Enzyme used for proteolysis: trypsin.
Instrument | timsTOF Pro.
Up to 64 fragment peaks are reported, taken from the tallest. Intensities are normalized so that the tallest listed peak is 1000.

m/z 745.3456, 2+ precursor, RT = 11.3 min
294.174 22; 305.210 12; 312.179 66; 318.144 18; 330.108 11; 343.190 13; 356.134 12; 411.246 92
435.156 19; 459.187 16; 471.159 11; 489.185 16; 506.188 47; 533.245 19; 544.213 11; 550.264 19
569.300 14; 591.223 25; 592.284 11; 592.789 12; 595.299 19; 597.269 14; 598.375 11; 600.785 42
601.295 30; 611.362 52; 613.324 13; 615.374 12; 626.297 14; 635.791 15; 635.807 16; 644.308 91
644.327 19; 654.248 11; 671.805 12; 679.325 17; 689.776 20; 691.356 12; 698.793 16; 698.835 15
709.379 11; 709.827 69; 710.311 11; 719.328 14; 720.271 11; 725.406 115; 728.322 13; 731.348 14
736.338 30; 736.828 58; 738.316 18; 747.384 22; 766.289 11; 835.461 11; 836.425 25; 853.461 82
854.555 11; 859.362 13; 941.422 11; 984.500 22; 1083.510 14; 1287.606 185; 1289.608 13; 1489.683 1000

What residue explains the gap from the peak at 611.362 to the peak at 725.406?
Peak-to-peak difference 114.044; matches asparagine (N), residue mass 114.043.

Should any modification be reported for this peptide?
No, nothing to report.

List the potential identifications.
- AMSTDMQNSIVHR, probability 99%

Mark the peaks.
- prec, 1489.683
- y11, 1287.606
- y6, 725.406
- y3, 411.246
- y11++, 644.308
- y7, 853.461
- y12++, 709.827
- y2, 312.179
- prec-NH3++, 736.828
- y5, 611.362
- b5, 506.188
- y10++, 600.785
- prec-H2O++, 736.338
- y7-NH3, 836.425
- y8, 984.500
- y9++, 550.264
- int MSTD, 435.156
- y11-NH3++, 635.791
- y10-NH3++ iso1, 592.789
- y10-NH3++, 592.284
- y7-H2O, 835.461

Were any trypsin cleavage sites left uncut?
It has none.

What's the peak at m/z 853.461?
Ion: y7. m/z: 853.461. Corresponds to the last 7 residues (QNSIVHR), charge 1+.

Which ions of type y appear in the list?
y2, y3, y5, y6, y7, y8, y9, y10, y11 and y12.

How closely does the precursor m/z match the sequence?
That is an error of -3.1 ppm, since the calculated m/z is 745.3479.